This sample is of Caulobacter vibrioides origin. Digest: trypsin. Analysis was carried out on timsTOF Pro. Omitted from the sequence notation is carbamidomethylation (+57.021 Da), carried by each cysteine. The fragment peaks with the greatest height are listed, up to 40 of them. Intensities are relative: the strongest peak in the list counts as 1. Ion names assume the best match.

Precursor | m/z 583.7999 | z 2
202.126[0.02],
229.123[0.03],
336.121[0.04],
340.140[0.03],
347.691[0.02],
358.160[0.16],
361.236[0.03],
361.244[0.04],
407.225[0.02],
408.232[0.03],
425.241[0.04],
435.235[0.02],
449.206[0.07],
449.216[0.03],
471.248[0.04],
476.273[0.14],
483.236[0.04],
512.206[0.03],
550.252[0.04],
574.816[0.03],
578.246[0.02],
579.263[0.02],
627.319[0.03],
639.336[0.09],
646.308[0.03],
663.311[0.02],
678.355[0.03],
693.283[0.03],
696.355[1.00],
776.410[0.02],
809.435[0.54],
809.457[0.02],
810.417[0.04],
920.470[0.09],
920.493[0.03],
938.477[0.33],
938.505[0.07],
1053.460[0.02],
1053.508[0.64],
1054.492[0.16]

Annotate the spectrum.
229.123 b2, 336.121 internal-GYD, 358.160 b3, 361.244 y3, 449.206 internal-LGYD, 471.248 b4, 476.273 y4, 639.336 y5, 678.355 y6-H2O, 696.355 y6, 809.435 y7, 920.470 y8-H2O, 938.477 y8, 1053.508 y9

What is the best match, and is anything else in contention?
IDELGYDITK
Confidence: very high

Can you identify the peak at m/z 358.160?
Ion b3 is the peak at m/z 358.160: the first 3 residues (IDE), charge 1+.

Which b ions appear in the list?
b2, b3 and b4.

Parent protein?
Biopolymer transporter ExbD (CA606_09530, A0A290MKH3), residues 86 to 95; it is shared, with other genes numbering 1.

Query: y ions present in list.
y3, y4, y5, y6, y7, y8 and y9.